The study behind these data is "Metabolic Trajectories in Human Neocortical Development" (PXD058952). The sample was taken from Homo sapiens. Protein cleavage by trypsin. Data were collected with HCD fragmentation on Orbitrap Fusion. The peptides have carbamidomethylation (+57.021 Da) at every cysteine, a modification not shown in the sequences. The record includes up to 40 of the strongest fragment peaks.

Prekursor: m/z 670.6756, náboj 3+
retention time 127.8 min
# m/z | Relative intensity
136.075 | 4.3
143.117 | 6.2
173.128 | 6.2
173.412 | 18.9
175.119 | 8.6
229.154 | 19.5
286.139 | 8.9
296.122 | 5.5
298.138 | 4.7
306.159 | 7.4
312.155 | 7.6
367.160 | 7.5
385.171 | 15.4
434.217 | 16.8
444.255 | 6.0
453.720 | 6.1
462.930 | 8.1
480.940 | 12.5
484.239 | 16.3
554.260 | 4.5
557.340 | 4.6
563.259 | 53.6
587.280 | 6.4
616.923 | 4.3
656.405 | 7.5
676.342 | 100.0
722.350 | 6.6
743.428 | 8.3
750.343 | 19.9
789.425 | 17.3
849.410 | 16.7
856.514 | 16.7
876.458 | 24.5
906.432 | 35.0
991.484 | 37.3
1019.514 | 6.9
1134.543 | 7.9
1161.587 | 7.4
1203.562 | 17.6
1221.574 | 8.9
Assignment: APVDFGYVGIDSILEQMR [firm]
Explained intensity: 70%
Backbone bonds with an ion: 12 of 17
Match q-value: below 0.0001
Organism: Homo sapiens
Neutral mass: 2009.005 Da
Order not shown by the fragments: A1-G6
Identified fragments: 136.075 (Y immonium); 175.119 (y1); 286.139 (internal GID); 306.159 (y2); 312.155 (internal PVD); 434.217 (y3); 563.259 (y4); 587.280 (b6); 676.342 (y5); 722.350 (a7); 750.343 (b7); 789.425 (y6); 849.410 (b8); 876.458 (y7); 906.432 (b9); 991.484 (y8); 1019.514 (b10); 1134.543 (b11); 1161.587 (y10); 1203.562 (b12-H2O); 1221.574 (b12)